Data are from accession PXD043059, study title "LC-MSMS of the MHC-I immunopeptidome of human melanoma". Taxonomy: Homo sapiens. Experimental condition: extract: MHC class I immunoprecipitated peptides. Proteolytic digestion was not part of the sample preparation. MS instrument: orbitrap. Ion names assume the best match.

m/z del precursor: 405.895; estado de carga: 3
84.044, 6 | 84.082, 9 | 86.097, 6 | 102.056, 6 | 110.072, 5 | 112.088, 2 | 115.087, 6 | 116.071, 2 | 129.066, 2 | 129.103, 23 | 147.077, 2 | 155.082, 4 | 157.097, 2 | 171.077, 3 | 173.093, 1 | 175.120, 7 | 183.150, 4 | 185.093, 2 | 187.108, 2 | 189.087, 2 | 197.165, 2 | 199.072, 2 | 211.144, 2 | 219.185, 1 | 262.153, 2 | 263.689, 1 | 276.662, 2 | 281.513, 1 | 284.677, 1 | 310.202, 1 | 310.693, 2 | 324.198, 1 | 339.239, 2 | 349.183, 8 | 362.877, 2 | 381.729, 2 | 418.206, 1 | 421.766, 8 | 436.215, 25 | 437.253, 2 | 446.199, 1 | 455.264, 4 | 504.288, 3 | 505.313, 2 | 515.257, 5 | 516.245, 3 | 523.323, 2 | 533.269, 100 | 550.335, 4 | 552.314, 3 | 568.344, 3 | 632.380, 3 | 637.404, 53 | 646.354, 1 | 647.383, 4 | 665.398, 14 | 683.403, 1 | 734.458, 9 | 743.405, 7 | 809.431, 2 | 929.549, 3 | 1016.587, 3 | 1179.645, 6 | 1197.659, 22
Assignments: 175.120 (y1), 262.153 (y2), 349.183 (y3), 436.215 (y4), 533.269 (y5), 646.354 (y6), 743.405 (y7), 173.093 (b3++), 683.403 (b6), 418.206 (y4-H2O), 515.257 (y5-H2O), 516.245 (y5-NH3), 199.072 (b2-H2O), 455.264 (b4-H2O), 552.314 (b5-H2O), 276.662 (b5-H2O++), 665.398 (b6-H2O), 381.729 (b7-H2O++), 102.056 (a1), 189.087 (a2), 157.097 (internal PS-CO), 183.150 (internal PL-CO), 185.093 (internal PS), 211.144 (internal PL), 339.239 (internal KPL), 84.044 (immonium E-H2O), 84.082 (immonium K-NH3), 86.097 (immonium L/I), 112.088 (immonium R-NH3)
Top candidate: ESKKPLPSSSR
Estimated confidence: confident
Chemical formula: C51H90N16O18
Calculated mass: 1214.6619 Da
Explained intensity: 55%
Backbone bonds with an ion: 8 of 10
Organism: Homo sapiens
Neutral mass: 1214.663 Da
Order taken from the database: E1-K3